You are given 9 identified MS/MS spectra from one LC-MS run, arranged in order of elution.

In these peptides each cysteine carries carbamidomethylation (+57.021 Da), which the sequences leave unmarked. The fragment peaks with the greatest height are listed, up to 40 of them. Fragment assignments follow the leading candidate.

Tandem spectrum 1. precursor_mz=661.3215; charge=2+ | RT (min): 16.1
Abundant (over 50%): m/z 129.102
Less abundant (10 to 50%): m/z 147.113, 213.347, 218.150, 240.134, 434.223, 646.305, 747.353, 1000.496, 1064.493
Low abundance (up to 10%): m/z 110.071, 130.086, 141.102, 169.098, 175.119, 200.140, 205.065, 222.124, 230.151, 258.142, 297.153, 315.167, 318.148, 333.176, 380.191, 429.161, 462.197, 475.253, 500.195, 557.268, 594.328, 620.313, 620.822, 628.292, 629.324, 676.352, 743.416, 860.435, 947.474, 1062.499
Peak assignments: y1 +K at 147.113; y2 +A at 218.150; y3 +D at 333.176; y4 +T at 434.223; y6 +PD at 646.305; y7 +T at 747.353; y8 +I at 860.435; y10 +GM(ox) at 1064.493; b2 +EK at 258.142; b3 +G at 315.167; b4 +M(ox) at 462.197; y1-H2O at 129.102; y1-NH3 at 130.086; y2-H2O at 200.140; y6-H2O at 628.292; y10-CH4SO at 1000.496; b2-H2O at 240.134; b3-H2O at 297.153; b5-H2O at 557.268; a2 at 230.151; GM(ox) internal at 205.065; GM(ox)I internal at 318.148; PDTD internal at 429.161; PDTDA internal at 500.195
Hits:
1. EKGM(ox)ITPDTDAK (confidence 99%)
Formula: C54H92N14O22S
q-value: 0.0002
Taxon: Dreissena polymorpha
Measured neutral mass: 1320.628 Da
Order taken from the database: E1-K2, P7-D8

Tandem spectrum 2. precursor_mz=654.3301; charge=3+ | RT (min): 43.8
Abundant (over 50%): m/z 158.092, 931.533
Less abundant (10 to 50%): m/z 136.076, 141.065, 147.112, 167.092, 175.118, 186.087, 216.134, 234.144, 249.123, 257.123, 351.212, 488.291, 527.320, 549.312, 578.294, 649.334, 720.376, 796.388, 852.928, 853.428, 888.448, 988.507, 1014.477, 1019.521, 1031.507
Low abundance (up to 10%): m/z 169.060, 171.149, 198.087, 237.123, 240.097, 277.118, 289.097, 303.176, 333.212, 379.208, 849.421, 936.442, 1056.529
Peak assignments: y1 +K at 147.112; y2 +S at 234.144; y3 +V at 333.212; y5 +NM at 578.294; y6 +A at 649.334; y9 +SEA at 936.442; y15 2+ at 796.388; y16 2+ +I at 852.928; y17 2+ +A at 888.448; b2 +NA at 186.087; b3 +A at 257.123; y2-H2O at 216.134; b2-NH3 at 169.060; b3-NH3 at 240.097; a2 at 158.092; y16 2+ M+1 at 853.428
Hits:
1. NAAIIRAEGESEAANMVSK (confidence 99%)
Formula: C80H137N25O30S
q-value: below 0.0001
Taxon: Dreissena polymorpha
Measured neutral mass: 1959.968 Da
Order taken from the database: N1-A2, I5-E10, S11-A13, N15-M16

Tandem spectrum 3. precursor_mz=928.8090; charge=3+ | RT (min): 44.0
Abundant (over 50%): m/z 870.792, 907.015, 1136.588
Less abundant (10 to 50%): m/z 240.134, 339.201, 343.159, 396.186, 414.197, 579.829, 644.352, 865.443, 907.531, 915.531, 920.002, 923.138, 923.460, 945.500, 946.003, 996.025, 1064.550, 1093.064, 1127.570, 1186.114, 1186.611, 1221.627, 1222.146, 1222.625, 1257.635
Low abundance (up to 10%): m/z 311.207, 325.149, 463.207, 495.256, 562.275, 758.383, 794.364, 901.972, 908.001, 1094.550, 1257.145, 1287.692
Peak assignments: y8 at 915.531; y10 2+ +SR at 579.829; y11 +E at 1287.692; y11 2+ at 644.352; y16 2+ at 901.972; y17 2+ +S at 945.500; y18 2+ +T at 996.025; y19 2+ +H at 1064.550; y20 2+ +G at 1093.064; y21 2+ +S at 1136.588; y22 2+ +V at 1186.114; y23 2+ +A at 1221.627; y24 2+ +A at 1257.145; b4 at 343.159; b5 +A at 414.197; b9 at 794.364; y21-H2O 2+ at 1127.570; b4-H2O at 325.149; b5-H2O at 396.186; b6-H2O at 495.256; prec-NH3 3+ at 923.138; PAA internal at 240.134; PAAV internal at 339.201; y17 2+ M+1 at 946.003; y22 2+ M+1 at 1186.611; y24 2+ M+1 at 1257.635
Hits:
1. SSPAAVSGHTSSLTVDESRPSTTIQIR (confidence 90%)
Formula: C115H194N36O44
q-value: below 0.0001
Taxon: Dreissena polymorpha
Measured neutral mass: 2783.405 Da
Order taken from the database: S1-P3, S12-D16, S18-R19, P20-R27

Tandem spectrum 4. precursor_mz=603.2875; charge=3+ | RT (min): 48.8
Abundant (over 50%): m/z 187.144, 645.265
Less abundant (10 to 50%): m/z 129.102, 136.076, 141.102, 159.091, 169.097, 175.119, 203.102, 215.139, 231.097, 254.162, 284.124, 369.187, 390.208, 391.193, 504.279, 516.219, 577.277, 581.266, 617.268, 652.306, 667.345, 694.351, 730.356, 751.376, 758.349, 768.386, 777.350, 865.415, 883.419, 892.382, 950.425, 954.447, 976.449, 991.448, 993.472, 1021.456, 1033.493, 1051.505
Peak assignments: y1 +R at 175.119; y7 at 950.425; y8 +A at 1021.456; b2 +TE at 231.097; a2 at 203.102
Hits:
1. TELAGSEVAEEMEKER (confidence 90%)
Formula: C73H122N20O31S
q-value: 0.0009
Taxon: Dreissena polymorpha
Measured neutral mass: 1806.841 Da
Order taken from the database: T1-E2, L3-V8, E10-E15
Looks chimeric with: RPDM(ox)ELPADTYLTDR, charge 3, m/z 603.62; its peaks: b2 at 254.162; b3 at 369.187; y3 at 391.193; y4 at 504.279; b5 at 645.265; y5 at 667.345; b6 at 758.349; y6 at 768.386; y7 at 883.419; y8 at 954.447; y9 at 1051.505

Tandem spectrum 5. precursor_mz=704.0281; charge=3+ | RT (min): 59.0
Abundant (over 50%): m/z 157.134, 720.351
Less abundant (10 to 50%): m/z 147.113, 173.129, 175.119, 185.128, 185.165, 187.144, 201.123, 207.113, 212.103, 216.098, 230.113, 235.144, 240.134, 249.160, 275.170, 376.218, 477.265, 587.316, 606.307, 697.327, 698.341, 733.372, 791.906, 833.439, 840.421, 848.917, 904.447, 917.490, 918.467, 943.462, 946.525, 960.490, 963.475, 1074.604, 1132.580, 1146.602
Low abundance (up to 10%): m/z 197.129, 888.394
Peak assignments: y1 +K at 147.113; y3 +GA at 275.170; y4 +T at 376.218; y5 +T at 477.265; y6 +E at 606.307; y7 +N at 720.351; y8 +I at 833.439; y9 +L at 946.525; y10 +K at 1074.604; y14 2+ at 791.906; y15 2+ +N at 848.917; y17 2+ +TQ at 963.475; b2 +AL at 185.128; b16 2+ at 918.467; y2-NH3 at 201.123; y15-NH3 2+ at 840.421; y16-NH3 2+ at 904.447; a2 at 157.134; prec-NH3 3+ at 698.341; TQ-H2O internal at 212.103; NT internal at 216.098; TQ internal at 230.113
Hits:
1. ALTQNTDYEKLINETTGAK (confidence 99%)
Formula: C90H148N24O34
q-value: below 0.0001
Taxon: Dreissena polymorpha
Measured neutral mass: 2109.062 Da
Order taken from the database: A1-L2, T3-Q4, T6-E9, G17-A18

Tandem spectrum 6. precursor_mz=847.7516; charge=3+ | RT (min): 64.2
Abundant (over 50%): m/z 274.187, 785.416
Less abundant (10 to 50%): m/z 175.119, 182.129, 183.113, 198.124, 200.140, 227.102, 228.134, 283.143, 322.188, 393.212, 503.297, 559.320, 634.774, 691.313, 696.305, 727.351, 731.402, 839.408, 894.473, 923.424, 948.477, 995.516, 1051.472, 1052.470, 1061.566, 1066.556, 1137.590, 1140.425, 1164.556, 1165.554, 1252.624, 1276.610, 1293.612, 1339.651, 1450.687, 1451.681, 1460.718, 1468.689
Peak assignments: y1 +R at 175.119; y2 +V at 274.187; y5 +IGD at 559.320; y7 +PE at 785.416; y7 2+ at 393.212; y8 +Y at 948.477; y9 +L at 1061.566; b11 2+ at 691.313
Hits:
1. IKDNYFYHGQDVLYPEIGDVR (confidence 90%)
Formula: C117H169N29O35
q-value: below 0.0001
Taxon: Dreissena polymorpha
Measured neutral mass: 2540.233 Da
Order taken from the database: I1-D11, P15-E16, I17-D19
Looks chimeric with: QVESDAATYLDQISR, charge 2, m/z 848.42; its peaks: b2 at 228.134; y4 at 503.297; y6 at 731.402; y7 at 894.473; y8 at 995.516; y9 at 1066.556; y10 at 1137.590; y11 at 1252.624; y12 at 1339.651; y13 at 1468.689

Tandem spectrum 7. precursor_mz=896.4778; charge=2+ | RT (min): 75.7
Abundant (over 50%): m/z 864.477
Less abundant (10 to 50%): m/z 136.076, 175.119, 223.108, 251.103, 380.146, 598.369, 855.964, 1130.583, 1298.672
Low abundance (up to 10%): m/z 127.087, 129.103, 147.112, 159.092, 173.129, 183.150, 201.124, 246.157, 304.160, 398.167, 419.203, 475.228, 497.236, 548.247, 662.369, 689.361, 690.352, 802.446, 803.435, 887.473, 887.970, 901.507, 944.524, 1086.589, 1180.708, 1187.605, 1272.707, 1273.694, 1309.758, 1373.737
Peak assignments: y1 +R at 175.119; y2 +A at 246.157; y6 at 662.369; y13 at 1373.737; b3 +RFD at 419.203; b4 +E at 548.247; b8 at 944.524; b10 +AD at 1130.583; b11 +G at 1187.605; y4-NH3 at 475.228; y6-CH4SO at 598.369; y12-CH4SO at 1180.708; prec-CH4SO 2+ at 864.477; prec-H2O 2+ at 887.473; prec-NH3 2+ at 887.970
Hits:
1. RFDEILAVADGIM(ox)VAR (confidence 90%)
Formula: C78H130N22O24S
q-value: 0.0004
Taxon: Dreissena polymorpha
Measured neutral mass: 1790.941 Da
Order taken from the database: R1-D3, I5-V8, A9-D10, I12-V14

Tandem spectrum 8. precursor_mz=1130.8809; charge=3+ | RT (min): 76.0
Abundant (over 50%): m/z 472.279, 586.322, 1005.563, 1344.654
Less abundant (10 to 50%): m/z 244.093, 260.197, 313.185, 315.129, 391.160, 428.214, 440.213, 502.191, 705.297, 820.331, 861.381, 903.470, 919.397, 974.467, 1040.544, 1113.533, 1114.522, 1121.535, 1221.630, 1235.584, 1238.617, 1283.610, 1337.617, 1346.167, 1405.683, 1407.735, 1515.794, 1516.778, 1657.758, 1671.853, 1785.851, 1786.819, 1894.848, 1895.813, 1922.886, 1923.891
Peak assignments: y2 +IK at 260.197; y4 +PD at 472.279; y5 +N at 586.322; y7 +CD at 861.381; y8 +I at 974.467; y9 +F at 1121.535; y10 +N at 1235.584; y12 +AV at 1405.683; y14 +HD at 1657.758; y16 +GA at 1785.851; y17 +H at 1922.886; y23 2+ at 1238.617; y25 2+ +PD at 1344.654; b3 +LAQ at 313.185; b4 +D at 428.214; QD internal at 244.093; AQD internal at 315.129; DAGF internal at 391.160; NPDI internal at 440.213; y17 M+1 at 1923.891
Hits:
1. LAQDAGFPDGAVNVIHGAHDAVNFICDNPDIK (confidence 90%)
Formula: C148H224N42O48S
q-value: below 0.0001
Taxon: Dreissena polymorpha
Measured neutral mass: 3389.621 Da
Order taken from the database: L1-Q3, A5-F7, P8-D9, G10-I15, G17-A18, H19-D20, A21-V22, C26-D27, P29-D30, I31-K32

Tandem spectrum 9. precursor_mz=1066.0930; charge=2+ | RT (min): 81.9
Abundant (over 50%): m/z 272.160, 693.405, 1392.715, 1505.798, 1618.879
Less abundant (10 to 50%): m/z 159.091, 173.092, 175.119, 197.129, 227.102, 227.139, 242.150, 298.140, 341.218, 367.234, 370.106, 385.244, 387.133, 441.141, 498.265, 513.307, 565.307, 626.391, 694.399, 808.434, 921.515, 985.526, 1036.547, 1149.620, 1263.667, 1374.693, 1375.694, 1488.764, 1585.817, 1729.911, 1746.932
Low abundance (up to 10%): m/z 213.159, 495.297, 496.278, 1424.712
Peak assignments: y1 +R at 175.119; y4 +LNY at 565.307; y5 +K at 693.405; y6 +D at 808.434; y7 +I at 921.515; y8 +D at 1036.547; y9 +L at 1149.620; y10 +N at 1263.667; y11 +E at 1392.715; y12 +I at 1505.798; y13 +I at 1618.879; y14 +Q at 1746.932; b2 +TA at 173.092; b3 +V at 272.160; b4 +L at 385.244; b5 +Q at 513.307; b6 +I at 626.391; y11-H2O at 1374.693; y11-NH3 at 1375.694; y12-NH3 at 1488.764; y14-NH3 at 1729.911; b4-H2O at 367.234; b5-H2O at 495.297; b5-NH3 at 496.278; VL internal at 213.159; LQ internal at 242.150; VLQ internal at 341.218
Hits:
1. TAVLQIIENLDIDKLNYR (confidence 99%)
Formula: C95H159N25O30
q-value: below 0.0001
Taxon: Dreissena polymorpha
Measured neutral mass: 2130.171 Da
Order taken from the database: T1-A2, L15-Y17

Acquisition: Species: Dreissena polymorpha. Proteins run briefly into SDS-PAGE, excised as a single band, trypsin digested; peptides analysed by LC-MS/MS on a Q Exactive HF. Enzymatic digestion was performed using trypsin.